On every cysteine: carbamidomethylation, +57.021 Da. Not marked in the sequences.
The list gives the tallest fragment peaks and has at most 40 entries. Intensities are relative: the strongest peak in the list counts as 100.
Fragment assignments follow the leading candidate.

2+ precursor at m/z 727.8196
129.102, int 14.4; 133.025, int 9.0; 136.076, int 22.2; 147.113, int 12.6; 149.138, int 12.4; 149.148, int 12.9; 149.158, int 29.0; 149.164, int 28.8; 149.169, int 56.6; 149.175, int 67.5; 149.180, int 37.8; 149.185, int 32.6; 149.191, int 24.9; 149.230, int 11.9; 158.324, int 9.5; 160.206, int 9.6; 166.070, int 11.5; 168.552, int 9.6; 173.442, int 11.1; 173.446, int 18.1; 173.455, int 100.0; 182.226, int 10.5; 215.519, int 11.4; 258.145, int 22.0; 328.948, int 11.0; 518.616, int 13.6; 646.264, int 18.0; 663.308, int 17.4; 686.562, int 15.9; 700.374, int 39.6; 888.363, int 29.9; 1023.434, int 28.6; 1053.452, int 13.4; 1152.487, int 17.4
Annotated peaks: 147.113 = y1 | 1053.452 = y8 | 646.264 = b5 | 888.363 = b7 | 129.102 = y1-18 | 258.145 = y2-18 | 136.076 = imm(Y)
Best candidate: MNREDNQYQEK
Confidence in the match: 0.90
Molecular formula: C58H91N19O23S
Mass error: -0.6 ppm
Share of listed intensity explained: 17%
Bond coverage: 4 of 10
From protein: Small ribosomal subunit protein uS5 (rpsE, D5RFB2)
Measured neutral mass: 1453.625 Da
Residues the ladder does not order: M1-R3, E4-D5, N6-Q7, Y8-E10

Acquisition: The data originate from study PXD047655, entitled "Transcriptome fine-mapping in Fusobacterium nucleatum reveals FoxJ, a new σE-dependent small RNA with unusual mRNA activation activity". Biological source: Fusobacterium nucleatum subsp. nucleatum ATCC 23726. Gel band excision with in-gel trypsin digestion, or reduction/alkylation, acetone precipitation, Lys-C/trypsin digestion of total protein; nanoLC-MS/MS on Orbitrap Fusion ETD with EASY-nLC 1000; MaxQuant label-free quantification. Conditions of this sample: strain: ATCC 23726; material: cells; genome: NZ_CP028109.1. The digesting enzyme was trypsin. Acquisition details: instrument Orbitrap Fusion, fragmentation HCD.